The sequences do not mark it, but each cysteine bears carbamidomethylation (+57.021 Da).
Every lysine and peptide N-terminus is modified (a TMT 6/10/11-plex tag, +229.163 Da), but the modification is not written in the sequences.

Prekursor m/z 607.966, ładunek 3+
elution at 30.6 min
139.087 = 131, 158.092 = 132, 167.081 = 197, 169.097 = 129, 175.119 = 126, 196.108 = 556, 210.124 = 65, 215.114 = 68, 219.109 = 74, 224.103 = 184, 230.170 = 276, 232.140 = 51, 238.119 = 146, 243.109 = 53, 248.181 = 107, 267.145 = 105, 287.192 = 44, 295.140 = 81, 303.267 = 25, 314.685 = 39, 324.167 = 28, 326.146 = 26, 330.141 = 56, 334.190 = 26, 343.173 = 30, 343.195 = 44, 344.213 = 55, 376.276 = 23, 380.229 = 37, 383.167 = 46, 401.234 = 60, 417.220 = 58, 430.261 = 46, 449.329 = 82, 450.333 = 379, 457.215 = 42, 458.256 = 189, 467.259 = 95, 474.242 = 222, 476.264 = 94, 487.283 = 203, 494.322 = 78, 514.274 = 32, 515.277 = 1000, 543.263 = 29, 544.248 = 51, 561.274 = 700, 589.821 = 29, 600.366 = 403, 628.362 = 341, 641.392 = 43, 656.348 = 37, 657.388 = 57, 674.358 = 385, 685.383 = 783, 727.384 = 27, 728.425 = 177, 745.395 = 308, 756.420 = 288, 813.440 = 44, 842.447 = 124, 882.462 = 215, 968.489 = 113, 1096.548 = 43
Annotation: y1 +R at 175.119; y2 +G at 232.140; y4 +GQ at 417.220; y5 +G at 474.242; y6 +S at 561.274; y7 +L at 674.358; y8 +A at 745.395; y9 +P at 842.447; b1 +G at 287.192; b2 +G at 344.213; b3 +G at 401.234; b4 +G at 458.256; b5 +G at 515.277; b6 +L at 628.362; b7 +G at 685.383; b8 +A at 756.420; b9 +G at 813.440; y1-NH3 at 158.092; y2-NH3 at 215.114; y3-NH3 at 343.173; y5-NH3 at 457.215; y6-H2O at 543.263; y6-NH3 at 544.248; y7-H2O at 656.348; y8-H2O at 727.384; y11-H3PO4 at 968.489; y13-H3PO4 at 1096.548; b10-H3PO4 at 882.462; a4 at 430.261; a5 at 487.283; a6 at 600.366; a7 at 657.388; a8 at 728.425; int(PA) at 169.097; int(GGQ) at 243.109; int(SGGQ) at 330.141; intact tag at 230.170
First choice: GGGGGLGAGS(ph)PALSGGQGR
Confidence in the match: 99%
PTMs: phosphorylation on S10
Theoretical neutral mass: 1820.8733 Da
Share of listed intensity explained: 72%
Bond coverage: 17 of 18
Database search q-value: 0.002
Stretches of unproven order: G16-Q17

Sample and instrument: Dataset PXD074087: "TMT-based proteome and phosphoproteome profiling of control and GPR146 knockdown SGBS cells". The biological material was derived from Homo sapiens. The study asks how the orphan receptor GPR146 shapes protein abundance and phosphorylation signalling in human SGBS preadipocytes. Control and GPR146 knockdown cells (three replicates each) were multiplexed with TMT6plex and analysed as total proteome input and as TiO2-enriched phosphopeptides, each fractionated by high-pH reversed phase. Peptides were generated by digestion with trypsin. Which instrument and fragmentation? Orbitrap Fusion Lumos and HCD.